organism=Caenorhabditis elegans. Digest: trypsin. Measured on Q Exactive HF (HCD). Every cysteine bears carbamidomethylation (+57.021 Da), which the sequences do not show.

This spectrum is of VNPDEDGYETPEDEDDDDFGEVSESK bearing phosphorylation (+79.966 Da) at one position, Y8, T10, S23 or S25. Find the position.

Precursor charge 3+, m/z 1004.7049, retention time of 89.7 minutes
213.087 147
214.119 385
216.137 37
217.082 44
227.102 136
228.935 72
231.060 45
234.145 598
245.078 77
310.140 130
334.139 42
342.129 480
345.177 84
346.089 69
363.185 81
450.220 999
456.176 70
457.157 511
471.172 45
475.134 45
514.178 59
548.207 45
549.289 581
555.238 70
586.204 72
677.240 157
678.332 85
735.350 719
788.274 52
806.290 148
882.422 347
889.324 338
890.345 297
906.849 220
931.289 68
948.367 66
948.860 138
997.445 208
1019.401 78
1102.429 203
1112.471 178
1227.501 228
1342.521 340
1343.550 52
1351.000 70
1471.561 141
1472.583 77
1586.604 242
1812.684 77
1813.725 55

The site of modification is T10; the peptide is VNPDEDGYET(ph)PEDEDDDDFGEVSESK. Fits T10, not Y8: b8 at 890.345 and b9 at 1019.401. Agreement with y4 at 450.220, y5 at 549.289 and y7 at 735.350 is found for T10 but not for S23. The observation of y2 at 234.145, y4 at 450.220 and y7 at 735.350 is consistent with T10 and inconsistent with S25.

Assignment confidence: 0.99
Fragment matches:
y4: 450.220
y7: 735.350
y2: 234.145
y5: 549.289
internal-PDED: 457.157
internal-PDE: 342.129
b2: 214.119
y8: 882.422
y12: 1342.521
b8: 890.345
y14: 1586.604
y11: 1227.501
y16++: 906.849
y9: 997.445
b10-H3PO4: 1102.429
y10: 1112.471
internal-PDEDGY: 677.240
internal-PD: 213.087
y13: 1471.561
internal-PE: 227.102
y6: 678.332
y3-H2O: 345.177
y3: 363.185
b9: 1019.401
y16: 1812.684
internal-DE: 245.078
y24-H3PO4++: 1351.000
b5: 555.238
internal-DDD: 346.089
y17-H3PO4++: 948.367
internal-PDEDG: 514.178
internal-PEDE: 471.172
internal-DD: 231.060
internal-SE: 217.082
internal-FGE: 334.139
y2-H2O: 216.137